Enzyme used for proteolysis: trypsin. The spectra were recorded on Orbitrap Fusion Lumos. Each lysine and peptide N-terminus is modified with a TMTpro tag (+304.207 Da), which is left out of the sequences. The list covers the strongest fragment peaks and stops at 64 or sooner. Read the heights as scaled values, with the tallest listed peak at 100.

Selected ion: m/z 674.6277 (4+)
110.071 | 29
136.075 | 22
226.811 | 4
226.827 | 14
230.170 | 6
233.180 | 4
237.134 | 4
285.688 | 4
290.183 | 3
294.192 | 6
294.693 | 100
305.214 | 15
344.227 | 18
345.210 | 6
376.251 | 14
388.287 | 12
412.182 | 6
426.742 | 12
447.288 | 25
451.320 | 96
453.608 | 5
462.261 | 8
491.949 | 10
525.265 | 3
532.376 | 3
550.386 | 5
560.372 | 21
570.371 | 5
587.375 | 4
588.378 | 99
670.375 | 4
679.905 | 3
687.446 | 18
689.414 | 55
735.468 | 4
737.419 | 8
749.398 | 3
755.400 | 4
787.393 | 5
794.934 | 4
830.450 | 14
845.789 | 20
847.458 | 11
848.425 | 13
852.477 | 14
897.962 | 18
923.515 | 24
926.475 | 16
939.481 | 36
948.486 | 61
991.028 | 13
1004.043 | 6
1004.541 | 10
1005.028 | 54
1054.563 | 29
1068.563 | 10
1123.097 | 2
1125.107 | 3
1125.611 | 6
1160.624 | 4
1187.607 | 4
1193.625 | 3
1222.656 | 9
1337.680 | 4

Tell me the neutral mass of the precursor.
2694.482 Da, i.e. (m/z − 1.00728) × 4.

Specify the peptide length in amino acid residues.
19 residues long.

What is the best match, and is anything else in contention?
AAIEYAIAN[Deamidated]DRDSVTLVHK - almost certain

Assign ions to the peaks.
- y2^2, 294.69
- y2, 588.38
- y1, 451.32
- b15^2, 948.49
- b4, 689.41
- b16^2, 1005.03
- b15-H2O^2, 939.48
- b17^2, 1054.56
- immonium H, 110.07
- b2, 447.29
- b6, 923.52
- immonium Y, 136.08
- b3, 560.37
- y3^2, 344.23
- b14^2, 897.96
- y3, 687.45
- tag ion, 305.21
- b5, 852.48
- b1, 376.25
- y12^2, 830.45
- b13^2, 848.43
- y15^2+i, 1004.54
- y10^3, 491.95
- y16^2, 1068.56
- b9, 1222.66
- y10^2, 737.42
- y15^2, 1004.04
- y17^2+i, 1125.61
- y9^3, 453.61
- y2-H2O, 570.37
- y18^2, 1160.62
- b10, 1337.68
- y11^2, 794.93
- precursor-NH3^4, 670.38
- VH internal, 237.13
- y17^2, 1125.11
- a3, 532.38
- y9^2, 679.91
- b18^2, 1123.10